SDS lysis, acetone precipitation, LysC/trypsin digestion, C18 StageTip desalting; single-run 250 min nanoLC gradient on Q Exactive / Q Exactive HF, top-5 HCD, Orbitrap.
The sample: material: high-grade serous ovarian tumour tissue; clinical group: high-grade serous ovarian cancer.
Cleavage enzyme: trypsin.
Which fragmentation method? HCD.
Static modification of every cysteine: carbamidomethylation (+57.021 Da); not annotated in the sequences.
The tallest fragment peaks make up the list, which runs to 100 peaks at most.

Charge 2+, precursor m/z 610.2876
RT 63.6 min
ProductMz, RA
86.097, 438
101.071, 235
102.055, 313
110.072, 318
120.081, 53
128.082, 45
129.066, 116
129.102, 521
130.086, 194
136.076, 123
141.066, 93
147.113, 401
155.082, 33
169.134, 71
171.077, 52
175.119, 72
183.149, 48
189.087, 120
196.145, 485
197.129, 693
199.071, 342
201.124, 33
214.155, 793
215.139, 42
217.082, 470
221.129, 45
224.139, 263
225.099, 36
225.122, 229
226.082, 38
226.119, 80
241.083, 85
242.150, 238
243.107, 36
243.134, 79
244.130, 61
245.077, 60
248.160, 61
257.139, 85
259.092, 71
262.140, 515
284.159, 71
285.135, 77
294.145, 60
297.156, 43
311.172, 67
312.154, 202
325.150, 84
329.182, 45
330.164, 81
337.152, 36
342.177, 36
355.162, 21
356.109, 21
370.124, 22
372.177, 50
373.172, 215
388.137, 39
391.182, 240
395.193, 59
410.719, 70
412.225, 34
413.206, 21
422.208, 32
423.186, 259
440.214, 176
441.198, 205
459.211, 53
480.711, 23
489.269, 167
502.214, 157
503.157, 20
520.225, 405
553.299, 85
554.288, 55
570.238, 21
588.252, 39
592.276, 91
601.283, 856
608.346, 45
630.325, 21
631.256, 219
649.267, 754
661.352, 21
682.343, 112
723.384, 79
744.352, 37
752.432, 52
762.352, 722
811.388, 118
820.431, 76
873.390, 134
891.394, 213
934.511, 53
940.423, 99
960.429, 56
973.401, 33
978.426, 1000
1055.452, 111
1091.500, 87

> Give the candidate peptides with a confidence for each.
QLSEIEEEDK 0.99

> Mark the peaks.
147.113 y1; 262.140 y2; 391.182 y3; 520.225 y4; 649.267 y5; 762.352 y6; 891.394 y7; 978.426 y8; 242.150 b2; 329.182 b3; 129.102 y1-H2O; 130.086 y1-NH3; 244.130 y2-H2O; 373.172 y3-H2O; 502.214 y4-H2O; 631.256 y5-H2O; 873.390 y7-H2O; 480.711 y8-H2O^2; 224.139 b2-H2O; 225.122 b2-NH3; 311.172 b3-H2O; 312.154 b3-NH3; 440.214 b4-H2O; 441.198 b4-NH3; 553.299 b5-H2O; 682.343 b6-H2O; 811.388 b7-H2O; 940.423 b8-H2O; 1055.452 b9-H2O; 101.071 a1; 214.155 a2; 601.283 prec-H2O^2; 189.087 int SE-CO; 199.071 int SE-H2O; 201.124 int LS; 215.139 int EI-CO; 217.082 int SE; 241.083 int EE-H2O; 243.134 int EI; 245.077 int ED; 259.092 int EE; 330.164 int LSE; 370.124 int EEE-H2O; 372.177 int EIE; 388.137 int EEE; 459.211 int SEIE; 86.097 immonium L/I; 102.055 immonium E

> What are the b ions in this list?
b2 and b3.

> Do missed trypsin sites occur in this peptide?
There are none.

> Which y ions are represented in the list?
y1, y2, y3, y4, y5, y6, y7 and y8.